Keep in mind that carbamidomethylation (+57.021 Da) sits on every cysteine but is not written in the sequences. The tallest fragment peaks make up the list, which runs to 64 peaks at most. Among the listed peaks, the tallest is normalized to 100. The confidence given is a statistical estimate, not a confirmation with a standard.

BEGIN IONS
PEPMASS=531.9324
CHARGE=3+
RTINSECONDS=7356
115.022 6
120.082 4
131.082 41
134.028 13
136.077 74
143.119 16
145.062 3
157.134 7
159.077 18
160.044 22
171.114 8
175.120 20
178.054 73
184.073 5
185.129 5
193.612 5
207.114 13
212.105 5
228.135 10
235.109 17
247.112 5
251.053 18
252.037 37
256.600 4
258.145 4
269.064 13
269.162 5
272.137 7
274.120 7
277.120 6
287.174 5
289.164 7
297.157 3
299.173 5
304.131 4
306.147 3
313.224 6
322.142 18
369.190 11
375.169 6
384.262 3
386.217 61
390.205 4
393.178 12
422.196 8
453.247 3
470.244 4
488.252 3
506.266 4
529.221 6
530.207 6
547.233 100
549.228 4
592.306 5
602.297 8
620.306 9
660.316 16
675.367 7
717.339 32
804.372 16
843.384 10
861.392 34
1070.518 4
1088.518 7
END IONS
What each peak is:
- 547.233: y4
- 136.077: imm(Y)
- 131.082: a2
- 861.392: y8
- 717.339: y6
- 175.120: y1
- 322.142: b3
- 159.077: b2
- 235.109: int. AY
- 143.119: int. LG-CO
- 660.316: y5
- 804.372: y7
- 207.114: int. AY-CO
- 393.178: b4
- 369.190: y3-H2O
- 228.135: int. LGG
- 843.384: y8-H2O
- 620.306: b7
- 171.114: int. LG
- 602.297: b7-H2O
- 422.196: y8-H2O²⁺
- 1088.518: y11
- 274.120: y4²⁺
- 272.137: y2-H2O
- 157.134: int. AL-CO
- 529.221: y4-H2O
- 375.169: b4-H2O
- 530.207: y4-NH3
- 299.173: int. ALGG
- 592.306: y12-H2O²⁺
- 185.129: int. AL
- 1070.518: y11-H2O
- 304.131: b3-H2O
- 506.266: b5
- 258.145: int. LGS
- 145.062: int. GS
- 306.147: int. AYA
- 488.252: b5-H2O
Rank 1: SAYALGGLGSGICPN(deam)R, probability 99%
Modified residues: deamidation on N15 | Theoretical neutral mass: 1592.7617 Da | Precursor mass error: +8.6 ppm | Matched intensity: 64% | Cleavages seen: 11 of 15 | Protein match: Carbamoyl-phosphate synthase [ammonia], mitochondrial (CPS1, P31327) | Protein's organism: Homo sapiens | Precursor neutral mass: 1592.775 Da

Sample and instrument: Derived from Homo sapiens. Recorded for this sample: method: Q Exactive, LC-MS/MS. Enzymatic digestion was performed using trypsin. Acquired with HCD fragmentation.